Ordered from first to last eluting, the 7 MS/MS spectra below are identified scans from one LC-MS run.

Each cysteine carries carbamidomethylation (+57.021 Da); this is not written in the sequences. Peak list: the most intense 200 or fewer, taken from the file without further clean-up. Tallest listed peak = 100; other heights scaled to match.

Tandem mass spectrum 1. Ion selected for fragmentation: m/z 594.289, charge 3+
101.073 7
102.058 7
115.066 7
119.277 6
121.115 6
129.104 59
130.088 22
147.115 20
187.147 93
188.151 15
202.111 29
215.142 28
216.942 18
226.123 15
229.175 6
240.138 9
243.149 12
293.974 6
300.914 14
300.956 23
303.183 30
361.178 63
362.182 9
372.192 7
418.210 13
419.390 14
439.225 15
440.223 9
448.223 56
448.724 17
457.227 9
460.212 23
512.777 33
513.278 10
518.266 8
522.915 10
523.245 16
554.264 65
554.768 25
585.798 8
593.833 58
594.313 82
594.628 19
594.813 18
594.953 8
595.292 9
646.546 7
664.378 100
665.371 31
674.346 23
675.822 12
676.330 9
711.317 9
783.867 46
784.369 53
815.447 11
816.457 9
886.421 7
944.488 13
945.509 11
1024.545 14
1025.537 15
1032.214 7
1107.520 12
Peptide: TLSEKDPDNRADYEK [0.90]
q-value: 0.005; Residues whose order the peaks leave open: T1-L2, S3-E4, K5-D6, P7-D8, N9-D12, Y13-E14
Matched peaks: 147.115: y1+ +K, 439.225: y3+ +YE, 448.223: y7++, 1107.520: y9+ +PD, 554.264: y9++, 675.822: y11++ +KD, 783.867: y13++ +SE, 522.915: y13+++, 215.142: b2+ +TL, 674.346: b6+, 886.421: b8+ +PD, 129.104: y1-H2O+, 130.088: y1-NH3+, 187.147: a2+, 460.212: internal SEKD, 102.058: imm(E), 188.151: a2+ isotope, 448.724: y7++ isotope, 523.245: y13+++ isotope, 554.768: y9++ isotope, 676.330: y11++ isotope, 784.369: y13++ isotope

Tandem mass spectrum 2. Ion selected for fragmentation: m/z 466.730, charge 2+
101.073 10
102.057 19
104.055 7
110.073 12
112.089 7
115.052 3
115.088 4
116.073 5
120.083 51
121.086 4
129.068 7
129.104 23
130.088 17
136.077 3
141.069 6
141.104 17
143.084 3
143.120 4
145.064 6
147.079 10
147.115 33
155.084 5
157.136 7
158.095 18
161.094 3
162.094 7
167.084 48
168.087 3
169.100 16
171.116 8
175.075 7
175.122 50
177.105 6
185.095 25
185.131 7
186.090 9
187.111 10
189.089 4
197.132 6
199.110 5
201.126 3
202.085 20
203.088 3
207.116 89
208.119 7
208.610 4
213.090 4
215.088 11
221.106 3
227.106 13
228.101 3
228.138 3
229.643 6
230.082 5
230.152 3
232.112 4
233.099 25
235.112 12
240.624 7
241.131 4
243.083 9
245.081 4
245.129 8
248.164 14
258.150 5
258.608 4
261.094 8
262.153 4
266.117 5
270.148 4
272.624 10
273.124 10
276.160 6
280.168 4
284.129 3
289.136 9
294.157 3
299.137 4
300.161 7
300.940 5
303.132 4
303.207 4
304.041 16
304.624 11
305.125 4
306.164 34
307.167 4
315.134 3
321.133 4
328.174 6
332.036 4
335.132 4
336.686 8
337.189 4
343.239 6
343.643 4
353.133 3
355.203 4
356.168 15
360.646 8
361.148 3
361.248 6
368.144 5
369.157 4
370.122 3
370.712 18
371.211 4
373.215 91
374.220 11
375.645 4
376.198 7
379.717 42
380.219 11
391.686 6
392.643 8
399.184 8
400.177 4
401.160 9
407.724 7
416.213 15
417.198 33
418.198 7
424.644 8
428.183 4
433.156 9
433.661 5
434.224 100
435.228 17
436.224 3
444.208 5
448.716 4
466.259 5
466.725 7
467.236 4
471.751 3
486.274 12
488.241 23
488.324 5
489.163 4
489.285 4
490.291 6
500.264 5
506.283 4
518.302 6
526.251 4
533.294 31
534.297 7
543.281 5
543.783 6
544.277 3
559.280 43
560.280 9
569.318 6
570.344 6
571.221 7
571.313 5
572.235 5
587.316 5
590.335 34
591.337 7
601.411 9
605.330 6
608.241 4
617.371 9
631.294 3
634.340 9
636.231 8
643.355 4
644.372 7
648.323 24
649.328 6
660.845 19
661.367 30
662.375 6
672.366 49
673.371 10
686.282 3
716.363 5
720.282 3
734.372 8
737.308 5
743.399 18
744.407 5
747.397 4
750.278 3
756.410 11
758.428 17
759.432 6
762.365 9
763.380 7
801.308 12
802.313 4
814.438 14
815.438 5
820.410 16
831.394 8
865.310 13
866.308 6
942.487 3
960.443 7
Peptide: EMLADPEK [0.99]
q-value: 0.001; Residues whose order the peaks leave open: E1-M2
Matched peaks: 147.115: y1+ +K, 276.160: y2+ +E, 373.215: y3+ +P, 488.241: y4+ +D, 559.280: y5+ +A, 672.366: y6+ +L, 336.686: y6++, 261.094: b2+ +EM, 129.104: y1-H2O+, 130.088: y1-NH3+, 258.150: y2-H2O+, 355.203: y3-H2O+, 328.174: y6-NH3++, 243.083: b2-H2O+, 356.168: b3-H2O+, 102.057: a1+, 233.099: a2+, 284.129: internal ADP, 300.161: internal LAD, 104.055: imm(M), 337.189: y6++ isotope, 374.220: y3+ isotope, 560.280: y5+ isotope, 673.371: y6+ isotope
Probable co-eluting peptide: M[+15.9949]M[+15.9949]HGFNDVQMR (3+, m/z 466.54): 175.122: y1+, 306.164: y2+, 434.224: y3+, 489.163: b4+, 533.294: y4+, 648.323: y5+, 750.278: b6+, 762.365: y6+, 865.310: b7+

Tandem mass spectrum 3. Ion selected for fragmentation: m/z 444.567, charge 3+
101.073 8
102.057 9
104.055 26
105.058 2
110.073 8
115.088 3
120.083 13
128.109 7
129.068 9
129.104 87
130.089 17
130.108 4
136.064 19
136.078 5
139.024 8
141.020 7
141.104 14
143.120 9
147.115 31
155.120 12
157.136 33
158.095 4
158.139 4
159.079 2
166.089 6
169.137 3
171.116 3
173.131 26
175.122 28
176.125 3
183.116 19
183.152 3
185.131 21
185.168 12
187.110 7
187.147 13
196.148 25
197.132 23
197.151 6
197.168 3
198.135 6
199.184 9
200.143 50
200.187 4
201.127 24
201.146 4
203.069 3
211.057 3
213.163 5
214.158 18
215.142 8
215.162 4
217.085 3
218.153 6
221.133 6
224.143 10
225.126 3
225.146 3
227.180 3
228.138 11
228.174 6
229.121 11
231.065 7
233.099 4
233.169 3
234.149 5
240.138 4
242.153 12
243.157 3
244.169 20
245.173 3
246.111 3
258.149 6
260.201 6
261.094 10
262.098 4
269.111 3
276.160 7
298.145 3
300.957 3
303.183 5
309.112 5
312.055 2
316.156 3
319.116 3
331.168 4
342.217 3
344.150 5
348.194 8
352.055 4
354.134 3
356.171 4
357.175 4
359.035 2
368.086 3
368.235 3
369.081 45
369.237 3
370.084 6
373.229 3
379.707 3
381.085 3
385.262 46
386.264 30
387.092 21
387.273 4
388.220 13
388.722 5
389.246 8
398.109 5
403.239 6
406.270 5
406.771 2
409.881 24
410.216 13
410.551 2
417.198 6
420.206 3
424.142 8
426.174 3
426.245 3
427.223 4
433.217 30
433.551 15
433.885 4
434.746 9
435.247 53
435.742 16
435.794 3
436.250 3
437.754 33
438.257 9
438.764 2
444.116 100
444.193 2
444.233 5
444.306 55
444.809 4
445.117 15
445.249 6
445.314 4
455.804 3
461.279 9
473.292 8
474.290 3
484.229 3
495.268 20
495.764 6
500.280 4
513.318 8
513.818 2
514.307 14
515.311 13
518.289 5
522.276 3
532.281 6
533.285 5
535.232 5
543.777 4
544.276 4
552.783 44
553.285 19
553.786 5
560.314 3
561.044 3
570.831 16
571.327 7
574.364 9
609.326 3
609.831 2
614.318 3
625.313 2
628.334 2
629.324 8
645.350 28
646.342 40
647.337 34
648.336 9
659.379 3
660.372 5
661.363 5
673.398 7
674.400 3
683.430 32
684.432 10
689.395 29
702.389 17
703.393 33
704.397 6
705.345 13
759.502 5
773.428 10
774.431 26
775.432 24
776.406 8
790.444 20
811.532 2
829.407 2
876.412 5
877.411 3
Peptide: NIDDVKEELEK [0.99]
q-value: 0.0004; Residues whose order the peaks leave open: none
Matched peaks: 147.115: y1+ +K, 276.160: y2+ +E, 389.246: y3+ +L, 518.289: y4+ +E, 647.337: y5+ +E, 388.220: y6++ +K, 437.754: y7++ +V, 495.268: y8++ +D, 552.783: y9++ +D, 609.326: y10++ +I, 228.138: b2+ +NI, 129.104: y1-H2O+, 130.089: y1-NH3+, 258.149: y2-H2O+, 500.280: y4-H2O+, 629.324: y5-H2O+, 379.707: y6-NH3++, 543.777: y9-H2O++, 200.143: a2+, 102.057: imm(E), 130.108: y1-H2O+ isotope, 201.146: a2+ isotope, 388.722: y6++ isotope, 438.257: y7++ isotope, 544.276: y9-H2O++ isotope, 553.285: y9++ isotope, 553.786: y9++ 2nd isotope, 609.831: y10++ isotope, 648.336: y5+ isotope

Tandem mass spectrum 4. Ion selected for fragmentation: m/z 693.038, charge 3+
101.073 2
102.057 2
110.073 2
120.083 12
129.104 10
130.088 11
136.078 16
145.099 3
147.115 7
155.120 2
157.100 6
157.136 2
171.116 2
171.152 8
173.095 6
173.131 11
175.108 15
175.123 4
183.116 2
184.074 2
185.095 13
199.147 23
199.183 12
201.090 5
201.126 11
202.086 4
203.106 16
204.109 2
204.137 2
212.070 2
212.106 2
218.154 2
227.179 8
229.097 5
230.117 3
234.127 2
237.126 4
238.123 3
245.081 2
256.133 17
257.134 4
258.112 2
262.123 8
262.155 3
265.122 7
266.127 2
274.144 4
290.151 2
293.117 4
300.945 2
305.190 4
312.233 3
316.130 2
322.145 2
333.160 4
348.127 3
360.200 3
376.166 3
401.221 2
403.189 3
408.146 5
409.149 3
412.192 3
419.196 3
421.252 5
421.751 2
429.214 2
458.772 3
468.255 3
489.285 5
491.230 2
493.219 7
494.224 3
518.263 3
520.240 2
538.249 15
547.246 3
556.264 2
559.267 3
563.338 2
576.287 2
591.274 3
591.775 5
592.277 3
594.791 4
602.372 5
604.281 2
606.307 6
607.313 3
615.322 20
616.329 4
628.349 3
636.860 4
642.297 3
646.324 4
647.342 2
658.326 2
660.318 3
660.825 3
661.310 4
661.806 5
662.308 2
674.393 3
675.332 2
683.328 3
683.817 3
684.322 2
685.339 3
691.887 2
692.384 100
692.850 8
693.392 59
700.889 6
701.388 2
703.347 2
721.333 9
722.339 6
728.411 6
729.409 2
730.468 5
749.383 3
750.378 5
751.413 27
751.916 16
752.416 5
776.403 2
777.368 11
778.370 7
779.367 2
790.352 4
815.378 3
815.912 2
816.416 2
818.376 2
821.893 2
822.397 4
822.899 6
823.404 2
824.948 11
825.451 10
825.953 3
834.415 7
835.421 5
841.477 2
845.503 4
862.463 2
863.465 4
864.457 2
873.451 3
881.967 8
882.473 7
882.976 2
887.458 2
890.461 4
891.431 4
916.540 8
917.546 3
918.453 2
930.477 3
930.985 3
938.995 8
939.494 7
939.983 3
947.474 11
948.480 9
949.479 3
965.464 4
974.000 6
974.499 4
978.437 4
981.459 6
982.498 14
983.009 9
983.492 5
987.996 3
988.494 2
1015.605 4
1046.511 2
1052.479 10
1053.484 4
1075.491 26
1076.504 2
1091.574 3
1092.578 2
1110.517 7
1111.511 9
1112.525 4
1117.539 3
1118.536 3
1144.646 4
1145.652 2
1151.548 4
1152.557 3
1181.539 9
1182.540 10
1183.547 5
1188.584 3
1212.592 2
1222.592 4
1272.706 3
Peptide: LSNNFTQQEVADKLNISR [0.99]
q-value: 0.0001; Residues whose order the peaks leave open: N15-I16
Matched peaks: 175.123: y1+ +R, 262.155: y2+ +S, 489.285: y4+ +NI, 602.372: y5+ +L, 730.468: y6+ +K, 845.503: y7+ +D, 916.540: y8+ +A, 458.772: y8++, 1015.605: y9+ +V, 1144.646: y10+ +E, 1272.706: y11+ +Q, 636.860: y11++, 700.889: y12++ +Q, 751.413: y13++ +T, 824.948: y14++ +F, 881.967: y15++ +N, 938.995: y16++ +N, 982.498: y17++ +S, 201.126: b2+ +LS, 429.214: b4+ +NN, 576.287: b5+ +F, 628.349: y11-NH3++, 873.451: y15-NH3++, 930.477: y16-NH3++, 974.000: y17-NH3++, 183.116: b2-H2O+, 412.192: b4-NH3+, 559.267: b5-NH3+, 660.318: b6-NH3+, 173.131: a2+, 401.221: a4+, 316.130: internal SNN, 376.166: internal NNF, 491.230: internal NFTQ, 101.073: imm(Q), 102.057: imm(E), 120.083: imm(F), 701.388: y12++ isotope, 751.916: y13++ isotope, 752.416: y13++ 2nd isotope, 825.451: y14++ isotope, 825.953: y14++ 2nd isotope, 882.473: y15++ isotope, 882.976: y15++ 2nd isotope, 917.546: y8+ isotope, 930.985: y16-NH3++ isotope, 939.494: y16++ isotope, 974.499: y17-NH3++ isotope, 1145.652: y10+ isotope

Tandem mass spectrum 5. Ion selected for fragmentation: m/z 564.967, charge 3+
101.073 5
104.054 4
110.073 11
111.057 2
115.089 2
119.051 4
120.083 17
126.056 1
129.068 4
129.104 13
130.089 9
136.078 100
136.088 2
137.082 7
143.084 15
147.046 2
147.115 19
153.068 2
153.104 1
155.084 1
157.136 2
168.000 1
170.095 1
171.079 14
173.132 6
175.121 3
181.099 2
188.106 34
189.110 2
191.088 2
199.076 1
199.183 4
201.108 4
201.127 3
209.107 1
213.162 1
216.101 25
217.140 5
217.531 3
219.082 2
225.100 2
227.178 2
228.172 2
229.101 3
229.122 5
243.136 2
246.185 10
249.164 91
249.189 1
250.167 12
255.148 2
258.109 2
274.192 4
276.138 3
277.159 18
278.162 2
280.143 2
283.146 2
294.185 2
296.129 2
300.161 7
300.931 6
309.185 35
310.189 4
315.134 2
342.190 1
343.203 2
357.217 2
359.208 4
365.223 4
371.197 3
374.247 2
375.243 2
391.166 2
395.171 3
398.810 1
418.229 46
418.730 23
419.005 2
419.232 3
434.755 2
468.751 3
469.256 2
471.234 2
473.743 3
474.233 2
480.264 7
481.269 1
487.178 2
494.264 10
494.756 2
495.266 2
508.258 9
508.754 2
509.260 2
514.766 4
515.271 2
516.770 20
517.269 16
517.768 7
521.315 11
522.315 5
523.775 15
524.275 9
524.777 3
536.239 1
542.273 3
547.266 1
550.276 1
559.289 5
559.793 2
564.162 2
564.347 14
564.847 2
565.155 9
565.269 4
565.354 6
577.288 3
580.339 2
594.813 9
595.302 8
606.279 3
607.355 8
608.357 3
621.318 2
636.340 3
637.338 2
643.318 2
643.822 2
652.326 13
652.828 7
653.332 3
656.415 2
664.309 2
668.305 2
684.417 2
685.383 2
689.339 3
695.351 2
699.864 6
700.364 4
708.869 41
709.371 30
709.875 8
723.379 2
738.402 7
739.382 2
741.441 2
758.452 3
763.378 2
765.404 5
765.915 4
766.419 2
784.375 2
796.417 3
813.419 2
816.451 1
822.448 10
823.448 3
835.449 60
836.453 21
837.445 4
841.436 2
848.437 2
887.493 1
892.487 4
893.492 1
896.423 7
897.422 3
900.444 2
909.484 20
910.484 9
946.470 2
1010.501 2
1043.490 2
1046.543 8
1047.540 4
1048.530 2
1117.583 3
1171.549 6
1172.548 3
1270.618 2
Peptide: YILDAAHSSVDFQVK [0.99]
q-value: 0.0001; Residues whose order the peaks leave open: S9-V10
Matched peaks: 147.115: y1+ +K, 246.185: y2+ +V, 374.247: y3+ +Q, 521.315: y4+ +F, 636.340: y5+ +D, 822.448: y7+ +SV, 909.484: y8+ +S, 1046.543: y9+ +H, 523.775: y9++, 1117.583: y10+ +A, 559.289: y10++, 594.813: y11++ +A, 652.326: y12++ +D, 708.869: y13++ +L, 765.404: y14++ +I, 277.159: b2+ +YI, 129.104: y1-H2O+, 130.089: y1-NH3+, 228.172: y2-H2O+, 357.217: y3-NH3+, 359.208: y6-H2O++, 514.766: y9-H2O++, 643.318: y12-H2O++, 699.864: y13-H2O++, 249.164: a2+, 115.089: internal AA-CO, 143.084: internal AA, 199.183: internal IL-CO, 201.127: internal LD-CO, 209.107: internal AH, 225.100: internal HS, 227.178: internal IL, 229.122: internal LD, 276.138: internal FQ, 280.143: internal AAH, 300.161: internal LDA, 371.197: internal LDAA, 391.166: internal DFQ, 395.171: internal DAAH, 101.073: imm(Q), 110.073: imm(H), 120.083: imm(F), 136.078: imm(Y), 137.082: imm(Y) isotope, 250.167: a2+ isotope, 278.162: b2+ isotope, 515.271: y9-H2O++ isotope, 522.315: y4+ isotope, 524.275: y9++ isotope, 524.777: y9++ 2nd isotope, 559.793: y10++ isotope, 637.338: y5+ isotope, 643.822: y12-H2O++ isotope, 652.828: y12++ isotope, 653.332: y12++ 2nd isotope, 700.364: y13-H2O++ isotope, 709.371: y13++ isotope, 709.875: y13++ 2nd isotope, 823.448: y7+ isotope, 910.484: y8+ isotope, 1047.540: y9+ isotope

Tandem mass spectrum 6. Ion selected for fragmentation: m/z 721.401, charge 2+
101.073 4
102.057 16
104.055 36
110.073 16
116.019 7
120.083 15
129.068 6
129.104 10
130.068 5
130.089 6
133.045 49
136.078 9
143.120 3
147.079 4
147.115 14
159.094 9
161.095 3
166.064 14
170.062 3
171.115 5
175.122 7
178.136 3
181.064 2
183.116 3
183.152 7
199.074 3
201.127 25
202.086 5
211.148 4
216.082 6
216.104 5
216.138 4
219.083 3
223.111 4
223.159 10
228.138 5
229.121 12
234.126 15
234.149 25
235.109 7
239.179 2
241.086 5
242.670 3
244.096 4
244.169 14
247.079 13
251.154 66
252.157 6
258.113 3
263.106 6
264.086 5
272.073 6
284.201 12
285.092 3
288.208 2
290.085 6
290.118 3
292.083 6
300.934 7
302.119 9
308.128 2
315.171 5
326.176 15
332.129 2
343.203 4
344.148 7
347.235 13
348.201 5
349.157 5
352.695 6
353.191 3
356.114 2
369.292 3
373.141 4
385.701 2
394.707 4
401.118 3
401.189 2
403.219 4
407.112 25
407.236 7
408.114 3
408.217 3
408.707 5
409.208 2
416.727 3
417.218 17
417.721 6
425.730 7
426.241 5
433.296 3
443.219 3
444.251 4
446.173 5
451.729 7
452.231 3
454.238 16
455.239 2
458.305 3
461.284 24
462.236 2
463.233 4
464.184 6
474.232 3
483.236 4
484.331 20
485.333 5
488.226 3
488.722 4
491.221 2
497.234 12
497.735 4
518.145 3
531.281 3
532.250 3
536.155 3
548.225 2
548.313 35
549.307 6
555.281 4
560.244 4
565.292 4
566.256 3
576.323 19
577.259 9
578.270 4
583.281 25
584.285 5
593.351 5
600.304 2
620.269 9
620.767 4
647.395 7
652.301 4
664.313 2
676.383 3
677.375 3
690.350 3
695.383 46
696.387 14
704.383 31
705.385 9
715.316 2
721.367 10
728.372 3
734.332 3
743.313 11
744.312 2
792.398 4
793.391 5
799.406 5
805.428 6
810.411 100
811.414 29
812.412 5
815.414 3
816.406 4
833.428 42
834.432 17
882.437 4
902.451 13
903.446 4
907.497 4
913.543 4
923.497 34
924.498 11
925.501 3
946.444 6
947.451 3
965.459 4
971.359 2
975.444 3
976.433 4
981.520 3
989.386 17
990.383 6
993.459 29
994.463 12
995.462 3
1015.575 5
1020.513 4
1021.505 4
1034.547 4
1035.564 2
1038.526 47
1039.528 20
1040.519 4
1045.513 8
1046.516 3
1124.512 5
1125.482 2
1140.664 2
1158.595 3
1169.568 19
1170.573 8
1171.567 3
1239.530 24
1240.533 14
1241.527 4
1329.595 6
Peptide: IGLLVM[+15.9949]AYGTPYK [0.90]
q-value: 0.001; Residues whose order the peaks leave open: I1-G2, Y8-T10, P11-Y12
Matched peaks: 147.115: y1+ +K, 407.236: y3+ +PY, 728.372: y6+ +YGT, 799.406: y7+ +A, 946.444: y8+ +M[+15.9949], 1045.513: y9+ +V, 1158.595: y10+ +L, 171.115: b2+ +IG, 284.201: b3+ +L, 1035.564: b10+, 129.104: y1-H2O+, 130.089: y1-NH3+, 981.520: y9-CH4SO+, 143.120: a2+, 104.055: imm(M), 136.078: imm(Y), 947.451: y8+ isotope, 1046.516: y9+ isotope

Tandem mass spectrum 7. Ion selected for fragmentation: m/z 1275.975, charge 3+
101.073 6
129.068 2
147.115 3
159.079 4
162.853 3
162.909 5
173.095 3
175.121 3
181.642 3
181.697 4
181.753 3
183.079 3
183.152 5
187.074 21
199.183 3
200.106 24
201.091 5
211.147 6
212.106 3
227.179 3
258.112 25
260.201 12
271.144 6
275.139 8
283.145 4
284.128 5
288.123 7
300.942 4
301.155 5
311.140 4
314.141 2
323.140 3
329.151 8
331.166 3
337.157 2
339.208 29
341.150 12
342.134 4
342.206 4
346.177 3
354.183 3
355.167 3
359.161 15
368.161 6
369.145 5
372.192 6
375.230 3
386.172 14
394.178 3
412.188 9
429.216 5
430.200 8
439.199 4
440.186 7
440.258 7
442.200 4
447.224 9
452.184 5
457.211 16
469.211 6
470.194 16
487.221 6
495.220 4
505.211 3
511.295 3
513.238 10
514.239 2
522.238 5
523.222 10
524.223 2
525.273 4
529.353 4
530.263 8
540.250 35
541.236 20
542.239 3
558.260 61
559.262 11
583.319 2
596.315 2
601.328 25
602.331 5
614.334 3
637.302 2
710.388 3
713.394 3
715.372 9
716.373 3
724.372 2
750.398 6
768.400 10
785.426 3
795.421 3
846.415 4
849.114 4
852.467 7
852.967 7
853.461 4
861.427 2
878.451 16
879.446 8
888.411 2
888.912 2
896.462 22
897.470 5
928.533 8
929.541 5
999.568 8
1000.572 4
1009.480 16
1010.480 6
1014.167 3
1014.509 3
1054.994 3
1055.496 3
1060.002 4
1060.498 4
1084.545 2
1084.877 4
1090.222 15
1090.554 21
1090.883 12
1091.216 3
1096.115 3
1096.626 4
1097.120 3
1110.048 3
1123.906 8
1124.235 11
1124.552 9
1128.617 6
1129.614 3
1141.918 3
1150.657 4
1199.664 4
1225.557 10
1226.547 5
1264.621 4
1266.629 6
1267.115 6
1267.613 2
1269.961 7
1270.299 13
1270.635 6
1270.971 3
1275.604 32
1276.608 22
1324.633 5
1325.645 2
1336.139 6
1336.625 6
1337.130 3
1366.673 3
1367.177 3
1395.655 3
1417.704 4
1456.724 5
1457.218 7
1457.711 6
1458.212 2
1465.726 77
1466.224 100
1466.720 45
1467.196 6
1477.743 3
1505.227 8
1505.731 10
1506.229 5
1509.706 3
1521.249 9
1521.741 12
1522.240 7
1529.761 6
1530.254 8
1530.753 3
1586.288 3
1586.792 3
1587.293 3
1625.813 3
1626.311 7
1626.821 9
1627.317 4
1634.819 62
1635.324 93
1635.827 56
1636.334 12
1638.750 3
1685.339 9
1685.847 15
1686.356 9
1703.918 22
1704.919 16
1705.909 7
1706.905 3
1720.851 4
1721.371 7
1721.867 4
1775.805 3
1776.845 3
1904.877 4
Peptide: GEAQATPLQPTSLSNLVTIEHENAVTDYMNPEDIK [0.90]
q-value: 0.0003; Residues whose order the peaks leave open: G1-E2, P10-T11, S12-L13, S14-V17, T18-E20, T26-D27, P31-E32
Matched peaks: 147.115: y1+ +K, 260.201: y2+ +I, 375.230: y3+ +D, 601.328: y5+ +PE, 715.372: y6+ +N, 846.415: y7+ +M, 1009.480: y8+ +Y, 1225.557: y10+ +TD, 1324.633: y11+ +V, 1395.655: y12+ +A, 1509.706: y13+ +N, 1638.750: y14+ +E, 1775.805: y15+ +H, 888.411: y15++, 1060.002: y18++ +TIE, 1266.629: y22++, 1366.673: y24++ +SL, 1465.726: y26++ +PT, 1529.761: y27++ +Q, 1586.288: y28++ +L, 1634.819: y29++ +P, 1685.339: y30++ +T, 187.074: b2+ +GE, 258.112: b3+ +A, 386.172: b4+ +Q, 457.211: b5+ +A, 558.260: b6+ +T, 768.400: b8+ +PL, 896.462: b9+ +Q, 583.319: y5-H2O+, 1456.724: y26-H2O++, 1521.249: y27-NH3++, 1625.813: y29-H2O++, 1626.311: y29-NH3++, 368.161: b4-H2O+, 369.145: b4-NH3+, 439.199: b5-H2O+, 440.186: b5-NH3+, 540.250: b6-H2O+, 541.236: b6-NH3+, 637.302: b7-H2O+, 878.451: b9-H2O+, 1477.743: b15-H2O+, 159.079: a2+, 429.216: a5+, 530.263: a6+, 1269.961: parent-H2O+++, 173.095: internal AT, 183.079: internal EA-H2O, 183.152: internal PL-CO, 200.106: internal AQ, 201.091: internal EA, 211.147: internal PL, 212.106: internal NP, 271.144: internal AQA, 283.145: internal QAT-H2O, 301.155: internal QAT, 311.140: internal EAQ-H2O, 323.140: internal NPE-H2O, 329.151: internal EAQ, 339.208: internal PLQ, 341.150: internal NPE, 342.134: internal PED, 372.192: internal AQAT, 440.258: internal TPLQ, 101.073: imm(Q), 542.239: b6-NH3+ isotope, 559.262: b6+ isotope, 602.331: y5+ isotope, 716.373: y6+ isotope, 888.912: y15++ isotope, 897.470: b9+ isotope, 1010.480: y8+ isotope, 1060.498: y18++ isotope, 1270.299: parent-H2O+++ isotope, 1270.635: parent-H2O+++ 2nd isotope, 1270.971: parent-H2O+++ 3rd isotope, 1325.645: y11+ isotope, 1367.177: y24++ isotope, 1457.218: y26-H2O++ isotope, 1457.711: y26-H2O++ 2nd isotope, 1458.212: y26-H2O++ 3rd isotope, 1466.224: y26++ isotope, 1466.720: y26++ 2nd isotope, 1521.741: y27-NH3++ isotope, 1522.240: y27-NH3++ 2nd isotope, 1530.254: y27++ isotope, 1530.753: y27++ 2nd isotope, 1586.792: y28++ isotope, 1587.293: y28++ 2nd isotope, 1626.821: y29-NH3++ isotope, 1627.317: y29-NH3++ 2nd isotope, 1635.324: y29++ isotope, 1635.827: y29++ 2nd isotope, 1636.334: y29++ 3rd isotope, 1685.847: y30++ isotope, 1686.356: y30++ 2nd isotope

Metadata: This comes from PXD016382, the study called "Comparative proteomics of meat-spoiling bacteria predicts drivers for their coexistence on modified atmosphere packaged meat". Sample conditions: material: bacterial cells; medium: meat simulation medium; time: exponential growth phase. Protease: trypsin. Instrument and fragmentation method: Q Exactive HF-X, HCD.